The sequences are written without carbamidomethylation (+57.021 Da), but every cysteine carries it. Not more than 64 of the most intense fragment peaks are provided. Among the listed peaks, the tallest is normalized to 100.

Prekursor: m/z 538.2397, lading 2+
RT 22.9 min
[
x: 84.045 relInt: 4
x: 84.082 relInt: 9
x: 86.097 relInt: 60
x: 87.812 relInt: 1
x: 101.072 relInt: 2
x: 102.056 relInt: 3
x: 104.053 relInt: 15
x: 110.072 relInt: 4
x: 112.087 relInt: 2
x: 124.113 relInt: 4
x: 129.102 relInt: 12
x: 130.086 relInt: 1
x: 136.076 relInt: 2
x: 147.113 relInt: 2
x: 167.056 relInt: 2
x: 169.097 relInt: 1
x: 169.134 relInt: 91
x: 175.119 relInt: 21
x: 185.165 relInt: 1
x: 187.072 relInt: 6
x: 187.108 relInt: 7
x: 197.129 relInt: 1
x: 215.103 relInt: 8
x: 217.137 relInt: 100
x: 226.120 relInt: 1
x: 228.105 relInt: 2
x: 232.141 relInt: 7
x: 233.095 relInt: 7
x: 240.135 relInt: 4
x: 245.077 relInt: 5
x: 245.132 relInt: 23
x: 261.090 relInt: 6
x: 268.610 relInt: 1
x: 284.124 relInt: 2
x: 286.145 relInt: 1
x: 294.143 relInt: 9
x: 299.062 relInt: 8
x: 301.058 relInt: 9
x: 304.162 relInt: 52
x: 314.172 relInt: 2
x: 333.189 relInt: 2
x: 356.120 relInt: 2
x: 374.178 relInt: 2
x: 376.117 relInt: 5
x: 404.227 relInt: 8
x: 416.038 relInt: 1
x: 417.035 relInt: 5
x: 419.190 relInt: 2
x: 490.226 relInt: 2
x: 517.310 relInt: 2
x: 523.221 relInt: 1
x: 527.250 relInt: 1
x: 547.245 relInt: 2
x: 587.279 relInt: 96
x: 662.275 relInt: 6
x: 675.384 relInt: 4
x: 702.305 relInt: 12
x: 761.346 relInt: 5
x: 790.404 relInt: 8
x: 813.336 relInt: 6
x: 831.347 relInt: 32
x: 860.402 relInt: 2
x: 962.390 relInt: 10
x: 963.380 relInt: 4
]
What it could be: {"LMEDPADER": "99%"}
Elemental formula: C43H70N12O18S | Monoisotopic mass: 1074.4652 Da | Intensity explained: 67% | Protein's organism: Paracoccus denitrificans | Measured neutral mass: 1074.465 Da
Fragment matches: {"imm E-18": 84.045, "imm L/I": 86.097, "imm E": 102.056, "imm M": 104.053, "imm R-17": 112.087, "PA internal": 169.097, "y1": 175.119, "AD internal": 187.072, "a2": 217.137, "ME-28 internal": 233.095, "ED internal": 245.077, "b2": 245.132, "ME internal": 261.090, "DPA internal": 284.124, "y5^2": 294.143, "y2": 304.162, "b3": 374.178, "MED internal": 376.117, "y3": 419.190, "y4": 490.226, "y5": 587.279, "y6": 702.305, "y7-18": 813.336, "y7": 831.347, "y8": 962.390}

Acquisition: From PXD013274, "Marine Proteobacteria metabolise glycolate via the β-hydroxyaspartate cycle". The sample derives from Paracoccus denitrificans PD1222. Experimental condition: strain: PD1222; material: cells; time: mid-exponential phase; extract: SDS lysate, tryptic peptides (SP3). The proteins underwent trypsin digestion. Recorded on Q Exactive.